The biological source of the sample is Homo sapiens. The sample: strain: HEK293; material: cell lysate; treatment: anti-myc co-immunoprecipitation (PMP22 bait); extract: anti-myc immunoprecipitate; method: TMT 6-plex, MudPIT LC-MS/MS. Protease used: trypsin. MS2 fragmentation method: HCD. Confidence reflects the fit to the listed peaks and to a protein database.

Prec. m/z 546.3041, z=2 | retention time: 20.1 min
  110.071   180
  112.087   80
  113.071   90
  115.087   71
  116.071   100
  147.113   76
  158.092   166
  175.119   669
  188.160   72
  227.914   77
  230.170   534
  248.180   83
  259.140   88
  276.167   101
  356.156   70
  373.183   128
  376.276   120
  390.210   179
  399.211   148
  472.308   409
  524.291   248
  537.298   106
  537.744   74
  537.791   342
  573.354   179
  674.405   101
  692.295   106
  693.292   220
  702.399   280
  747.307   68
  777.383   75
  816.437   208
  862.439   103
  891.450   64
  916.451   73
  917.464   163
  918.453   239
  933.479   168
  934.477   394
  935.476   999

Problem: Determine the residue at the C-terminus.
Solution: Residue: arginine (R).

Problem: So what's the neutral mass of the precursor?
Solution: 1090.594 Da, calculated as (m/z − 1.00728) × 2.

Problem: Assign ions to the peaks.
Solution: 175.119 = y1, 276.167 = y2, 390.210 = y3, 472.308 = b2, 573.354 = b3, 702.399 = b4, 816.437 = b5, 158.092 = y1-NH3, 259.140 = y2-NH3, 373.183 = y3-NH3, 674.405 = a4, 537.298 = parent-H2O++, 537.791 = parent-NH3++, 112.087 = imm(R-NH3), 230.170 = tag ion

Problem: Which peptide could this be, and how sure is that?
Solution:
1. NK[TMT6plex]TENTR | highly likely, 95%

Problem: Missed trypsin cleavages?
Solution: 1 missed, following K2.

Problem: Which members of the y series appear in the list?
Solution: y1, y2 and y3.

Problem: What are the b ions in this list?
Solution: b2, b3, b4 and b5.

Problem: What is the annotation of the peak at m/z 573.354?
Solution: At m/z 573.354 the ion is b3, which denotes the first 3 residues (NKT), charge 1+.